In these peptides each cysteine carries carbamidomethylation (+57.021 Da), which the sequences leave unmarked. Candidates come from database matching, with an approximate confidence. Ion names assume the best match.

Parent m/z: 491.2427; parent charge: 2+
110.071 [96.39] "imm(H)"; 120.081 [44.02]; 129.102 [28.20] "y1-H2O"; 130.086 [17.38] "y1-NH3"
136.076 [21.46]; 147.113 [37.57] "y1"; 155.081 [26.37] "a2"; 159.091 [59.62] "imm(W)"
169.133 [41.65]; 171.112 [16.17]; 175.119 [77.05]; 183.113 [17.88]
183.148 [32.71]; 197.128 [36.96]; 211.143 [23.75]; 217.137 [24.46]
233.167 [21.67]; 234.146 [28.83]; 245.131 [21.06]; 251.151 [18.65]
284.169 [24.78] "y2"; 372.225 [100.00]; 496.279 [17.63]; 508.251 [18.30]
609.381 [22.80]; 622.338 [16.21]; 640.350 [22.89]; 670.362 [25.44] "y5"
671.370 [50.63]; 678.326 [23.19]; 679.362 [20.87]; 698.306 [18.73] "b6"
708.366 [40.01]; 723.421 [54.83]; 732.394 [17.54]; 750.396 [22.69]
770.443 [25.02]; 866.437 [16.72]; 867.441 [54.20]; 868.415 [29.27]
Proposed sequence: (pyro)-QAESWLHK, probability 90%
Precursor mass error: -0.7 ppm
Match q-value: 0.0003
Protein match: Elongation factor Ts, mitochondrial (TSFM, P43896)
Protein positions: 90-97
Measured neutral mass: 980.471 Da

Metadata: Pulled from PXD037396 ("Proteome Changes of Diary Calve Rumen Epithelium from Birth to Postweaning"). Material from Bos taurus was analysed. Conditions of this sample: strain: Holstein; material: rumen epithelium. The proteins underwent trypsin digestion. Spectra were acquired by HCD fragmentation; the instrument was Q Exactive HF.